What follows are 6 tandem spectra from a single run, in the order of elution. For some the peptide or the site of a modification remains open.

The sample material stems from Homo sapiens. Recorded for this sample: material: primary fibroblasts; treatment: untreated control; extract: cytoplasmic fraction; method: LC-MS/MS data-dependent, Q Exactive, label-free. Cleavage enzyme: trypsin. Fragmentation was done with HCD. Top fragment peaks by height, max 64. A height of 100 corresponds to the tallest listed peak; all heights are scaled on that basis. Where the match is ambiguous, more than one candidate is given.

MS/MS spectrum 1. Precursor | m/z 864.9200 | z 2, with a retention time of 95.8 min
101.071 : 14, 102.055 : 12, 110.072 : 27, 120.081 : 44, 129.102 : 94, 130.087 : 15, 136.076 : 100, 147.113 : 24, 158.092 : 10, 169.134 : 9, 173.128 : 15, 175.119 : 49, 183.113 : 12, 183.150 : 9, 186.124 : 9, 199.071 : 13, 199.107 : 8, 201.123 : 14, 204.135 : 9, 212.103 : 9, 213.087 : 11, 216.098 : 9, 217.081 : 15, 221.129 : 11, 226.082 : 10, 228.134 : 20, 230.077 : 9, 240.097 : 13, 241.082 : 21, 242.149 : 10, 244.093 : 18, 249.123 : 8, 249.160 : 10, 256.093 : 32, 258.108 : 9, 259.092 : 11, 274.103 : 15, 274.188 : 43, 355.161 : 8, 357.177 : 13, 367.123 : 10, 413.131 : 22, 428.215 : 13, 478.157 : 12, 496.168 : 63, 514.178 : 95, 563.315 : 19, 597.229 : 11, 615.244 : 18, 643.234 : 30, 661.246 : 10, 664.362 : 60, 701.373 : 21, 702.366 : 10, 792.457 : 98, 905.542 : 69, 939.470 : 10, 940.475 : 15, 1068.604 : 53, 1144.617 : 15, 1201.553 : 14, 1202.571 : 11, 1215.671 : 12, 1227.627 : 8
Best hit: [-17.0265]-QEGDTFYIKTSTTVR (90%)
Cleavages seen: 10 of 14 | Taxon: Homo sapiens
Annotation: 136.076 = immonium Y | 792.457 = y7 | 514.178 = b5 | 905.542 = y8 | 496.168 = b5-H2O | 664.362 = y6 | 1068.604 = y9 | 175.119 = y1 | 120.081 = immonium F | 274.188 = y2 | 256.093 = int. GDT-H2O | 643.234 = b6-H2O | 413.131 = b4 | 241.082 = b2 | 563.315 = y5 | 173.128 = int. TV-CO | 274.103 = int. GDT | 217.081 = int. DT | 201.123 = int. TV | 101.071 = immonium Q | 199.071 = int. DT-H2O | 102.055 = immonium E | 183.113 = int. TV-H2O | 1215.671 = y10 | 221.129 = int. TF-CO | 213.087 = a2 | 158.092 = y1-NH3 | 661.246 = b6 | 249.123 = int. TF

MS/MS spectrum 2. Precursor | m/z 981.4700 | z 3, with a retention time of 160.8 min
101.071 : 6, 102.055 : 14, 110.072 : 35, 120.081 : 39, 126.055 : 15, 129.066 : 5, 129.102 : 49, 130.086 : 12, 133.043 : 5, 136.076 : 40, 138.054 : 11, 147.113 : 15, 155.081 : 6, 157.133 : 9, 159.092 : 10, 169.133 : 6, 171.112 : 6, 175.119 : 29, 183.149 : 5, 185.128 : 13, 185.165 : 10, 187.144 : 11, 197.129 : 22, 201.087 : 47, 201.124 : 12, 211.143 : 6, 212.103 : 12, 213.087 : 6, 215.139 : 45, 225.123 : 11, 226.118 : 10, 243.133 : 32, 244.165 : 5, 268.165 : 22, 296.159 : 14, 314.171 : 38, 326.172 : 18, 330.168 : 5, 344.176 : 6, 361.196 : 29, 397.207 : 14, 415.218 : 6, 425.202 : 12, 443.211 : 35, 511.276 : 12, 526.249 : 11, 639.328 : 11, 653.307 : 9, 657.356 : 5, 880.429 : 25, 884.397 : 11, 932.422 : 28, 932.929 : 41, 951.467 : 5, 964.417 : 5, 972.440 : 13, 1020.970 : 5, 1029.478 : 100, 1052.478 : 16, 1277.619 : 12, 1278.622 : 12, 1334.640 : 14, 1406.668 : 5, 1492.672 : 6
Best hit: ELAEITLDPPPNC[+57.0215]SAGPKGDNIYEWR (99%)
Cleavages seen: 13 of 25
Annotation: 1029.478 = y18 2+ | 201.087 = int. AE | 215.139 = a2 | 932.929 = y16 2+ M+1 | 136.076 = immonium Y | 314.171 = b3 | 443.211 = b4 | 243.133 = b2 | 175.119 = y1 | 361.196 = y2 | 932.422 = y16 2+ | 880.429 = y6 | 326.172 = int. LDP | 1052.478 = y8 | 102.055 = a1 | 1334.640 = y11 | 296.159 = b3-H2O | 185.128 = int. LA | 972.440 = y17-NH3 2+ | 212.103 = int. PN | 1278.622 = y10 M+1 | 1277.619 = y10 | 425.202 = b4-H2O | 639.328 = y10 2+ | 225.123 = b2-H2O | 159.092 = immonium W | 226.118 = int. AGP | 157.133 = int. LA-CO | 653.307 = y4 | 155.081 = int. GP | 344.176 = y2-NH3 | 101.071 = int. AG-CO | 213.087 = int. DP | 415.218 = a4 | 129.066 = int. AG | 330.168 = int. TLD | 133.043 = immonium C(cam) | 657.356 = b6 | 1020.970 = y18-NH3 2+

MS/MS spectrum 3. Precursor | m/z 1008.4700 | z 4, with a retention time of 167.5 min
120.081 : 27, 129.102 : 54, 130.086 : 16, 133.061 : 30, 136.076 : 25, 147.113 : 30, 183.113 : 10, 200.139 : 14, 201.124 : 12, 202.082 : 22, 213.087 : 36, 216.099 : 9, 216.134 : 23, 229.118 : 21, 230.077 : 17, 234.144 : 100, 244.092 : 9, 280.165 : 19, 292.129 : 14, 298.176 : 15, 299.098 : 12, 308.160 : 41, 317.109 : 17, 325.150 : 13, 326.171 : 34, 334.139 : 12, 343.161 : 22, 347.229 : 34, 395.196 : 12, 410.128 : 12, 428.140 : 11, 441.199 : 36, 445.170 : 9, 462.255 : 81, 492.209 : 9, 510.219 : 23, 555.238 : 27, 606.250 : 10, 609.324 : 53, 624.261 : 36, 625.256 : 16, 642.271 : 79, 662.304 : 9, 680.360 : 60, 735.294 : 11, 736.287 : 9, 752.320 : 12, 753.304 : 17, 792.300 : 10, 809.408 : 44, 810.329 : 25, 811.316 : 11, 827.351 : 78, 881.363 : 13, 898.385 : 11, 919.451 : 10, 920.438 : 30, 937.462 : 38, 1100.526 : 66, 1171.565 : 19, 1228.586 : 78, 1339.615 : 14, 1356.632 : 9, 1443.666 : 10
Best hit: GDYFRYLAEVAC[+57.0215]GDDRKQTIDNSQGAYQEAFDISK (90%)
Cleavages seen: 13 of 34 | Taxon: Homo sapiens
Annotation: 234.144 = y2 | 462.255 = y4 | 1228.586 = y11 | 1100.526 = y9 | 680.360 = y6 | 129.102 = y1-H2O | 609.324 = y5 | 809.408 = y7 | 937.462 = y8 | 347.229 = y3 | 147.113 = y1 | 920.438 = y8-NH3 | 120.081 = immonium F | 136.076 = immonium Y | 216.134 = y2-H2O | 343.161 = int. IDN | 202.082 = int. NS | 229.118 = int. EV | 1171.565 = y10 | 230.077 = int. DN | 317.109 = int. DNS | 130.086 = y1-NH3 | 1339.615 = y12-NH3 | 292.129 = int. YQ | 334.139 = int. AFD | 299.098 = int. DNS-H2O | 201.124 = int. IS | 1443.666 = y13 | 183.113 = int. IS-H2O | 919.451 = y8-H2O | 492.209 = int. AYQE | 1356.632 = y12 | 445.170 = int. DNSQ | 216.099 = int. SQ

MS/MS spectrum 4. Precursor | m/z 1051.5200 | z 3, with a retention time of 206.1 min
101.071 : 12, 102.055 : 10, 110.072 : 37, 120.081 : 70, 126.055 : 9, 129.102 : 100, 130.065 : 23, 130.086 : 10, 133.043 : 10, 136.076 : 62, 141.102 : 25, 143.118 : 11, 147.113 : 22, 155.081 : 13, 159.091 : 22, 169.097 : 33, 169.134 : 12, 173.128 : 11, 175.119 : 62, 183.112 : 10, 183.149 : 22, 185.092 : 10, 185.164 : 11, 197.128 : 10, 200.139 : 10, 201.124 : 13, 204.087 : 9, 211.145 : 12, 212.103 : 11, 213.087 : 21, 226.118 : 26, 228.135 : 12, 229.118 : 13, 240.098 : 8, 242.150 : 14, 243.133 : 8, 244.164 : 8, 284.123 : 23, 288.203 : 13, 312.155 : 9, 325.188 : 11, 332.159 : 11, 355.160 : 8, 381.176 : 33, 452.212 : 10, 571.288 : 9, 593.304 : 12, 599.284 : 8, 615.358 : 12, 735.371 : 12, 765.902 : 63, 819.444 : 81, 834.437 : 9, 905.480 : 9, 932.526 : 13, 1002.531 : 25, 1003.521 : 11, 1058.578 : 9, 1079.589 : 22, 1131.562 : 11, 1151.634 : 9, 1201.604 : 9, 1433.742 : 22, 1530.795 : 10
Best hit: KIIM[+15.9949]IGDGATDMEAC[+57.0215]PPADAFIGFGGNVIR (85%); else KIIMIGDGATDM[+15.9949]EAC[+57.0215]PPADAFIGFGGNVIR (5%)
The site of the modification is ambiguous.
Cleavages seen: 9 of 29 | Taxon: Homo sapiens
Annotation (first sequence): 819.444 = y8 | 120.081 = immonium F | 765.902 = y15 2+ | 175.119 = y1 | 381.176 = int. PPAD | 284.123 = int. PAD | 1079.589 = y10 | 1433.742 = y14 | 288.203 = y2 | 932.526 = y9 | 169.134 = b3-H2O 2+ | 615.358 = y6 | 1131.562 = b11 | 452.212 = int. PPADA | 1530.795 = y15 | 133.043 = immonium C(cam) | 102.055 = immonium E | 355.160 = int. PADA

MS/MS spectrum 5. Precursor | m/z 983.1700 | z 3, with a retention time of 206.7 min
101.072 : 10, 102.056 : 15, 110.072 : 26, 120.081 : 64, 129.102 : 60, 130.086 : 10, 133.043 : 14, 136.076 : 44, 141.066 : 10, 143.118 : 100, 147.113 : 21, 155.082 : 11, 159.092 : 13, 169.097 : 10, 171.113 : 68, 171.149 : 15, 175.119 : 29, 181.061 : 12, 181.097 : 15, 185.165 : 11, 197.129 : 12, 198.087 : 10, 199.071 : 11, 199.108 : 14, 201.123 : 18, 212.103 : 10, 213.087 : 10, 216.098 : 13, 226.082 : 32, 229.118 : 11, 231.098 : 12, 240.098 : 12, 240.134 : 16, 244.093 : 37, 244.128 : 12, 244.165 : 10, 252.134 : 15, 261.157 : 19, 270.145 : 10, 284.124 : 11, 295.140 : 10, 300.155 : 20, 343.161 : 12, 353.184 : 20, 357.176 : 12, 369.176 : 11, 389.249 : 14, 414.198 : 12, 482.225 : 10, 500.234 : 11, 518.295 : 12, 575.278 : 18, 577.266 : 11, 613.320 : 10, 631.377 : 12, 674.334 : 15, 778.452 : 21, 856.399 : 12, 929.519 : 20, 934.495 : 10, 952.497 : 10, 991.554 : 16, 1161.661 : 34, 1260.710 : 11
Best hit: AVENPTATEIQDVC[+57.0215]SAVGLNVFLEKNK at M+1 (90%)
Cleavages seen: 11 of 26 | Taxon: Homo sapiens
Annotation: 143.118 = a2 | 171.113 = b2 | 120.081 = immonium F | 129.102 = y1-H2O | 1161.661 = y10 | 147.113 = y1 | 778.452 = y6 | 300.155 = b3 | 261.157 = y2 | 991.554 = y8 | 102.056 = immonium E | 252.134 = int. PTA-H2O | 389.249 = y3 | 133.043 = immonium C(cam) | 357.176 = int. IQD | 518.295 = y4 | 244.128 = y2-NH3 | 343.161 = int. VEN | 414.198 = b4 | 631.377 = y5 | 500.234 = int. PTATE | 101.072 = immonium Q | 130.086 = y1-NH3 | 613.320 = int. PTATEI | 270.145 = int. PTA

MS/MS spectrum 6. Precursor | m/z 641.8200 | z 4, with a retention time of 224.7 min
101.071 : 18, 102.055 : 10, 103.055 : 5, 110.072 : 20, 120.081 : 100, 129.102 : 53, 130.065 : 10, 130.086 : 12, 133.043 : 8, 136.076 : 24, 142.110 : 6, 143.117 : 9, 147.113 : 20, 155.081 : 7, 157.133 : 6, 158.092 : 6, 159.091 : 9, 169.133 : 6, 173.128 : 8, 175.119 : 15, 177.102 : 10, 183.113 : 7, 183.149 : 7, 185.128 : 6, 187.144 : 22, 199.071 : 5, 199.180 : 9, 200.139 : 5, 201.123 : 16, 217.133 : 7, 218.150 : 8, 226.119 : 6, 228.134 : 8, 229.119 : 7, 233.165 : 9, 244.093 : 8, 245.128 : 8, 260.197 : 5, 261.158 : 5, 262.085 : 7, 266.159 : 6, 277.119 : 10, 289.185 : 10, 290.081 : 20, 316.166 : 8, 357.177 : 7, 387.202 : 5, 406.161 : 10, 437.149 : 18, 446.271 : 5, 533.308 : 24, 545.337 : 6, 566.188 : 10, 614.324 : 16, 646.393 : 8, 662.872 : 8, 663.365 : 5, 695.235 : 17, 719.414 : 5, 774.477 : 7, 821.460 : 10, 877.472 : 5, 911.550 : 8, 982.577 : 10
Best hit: C[+57.0215]EFEEVQGFLDQVAHKLPFAAK at M+1 (65%); else C[+57.0215]EFEEVQ[+0.9840]GFLDQVAHKLPFAAK (25%)
The extra dalton could be deamidation or an isotope peak.
Taxon: Homo sapiens
Annotation (first sequence): 120.081 = immonium F | 129.102 = y1-H2O | 533.308 = y5 | 290.081 = b2 | 110.072 = immonium H | 147.113 = y1 | 437.149 = b3 | 101.071 = immonium Q | 695.235 = b5 | 201.123 = y2-NH3 | 130.086 = y1-NH3 | 289.185 = y3 | 821.460 = y15 2+ | 566.188 = b4 | 406.161 = int. EFE | 982.577 = y9 | 102.055 = immonium E | 277.119 = int. EF | 233.165 = int. FL-CO | 244.093 = int. DQ | 316.166 = int. PFA | 133.043 = a1 | 228.134 = int. VQ | 646.393 = y6 | 911.550 = y8 | 245.128 = int. PF | 218.150 = y2 | 662.872 = y12 2+ | 262.085 = a2 | 217.133 = int. PF-CO | 229.119 = int. EV | 357.177 = int. EVQ | 266.159 = int. HK | 719.414 = y13 2+ | 261.158 = int. FL | 200.139 = y2-H2O | 387.202 = int. PFAA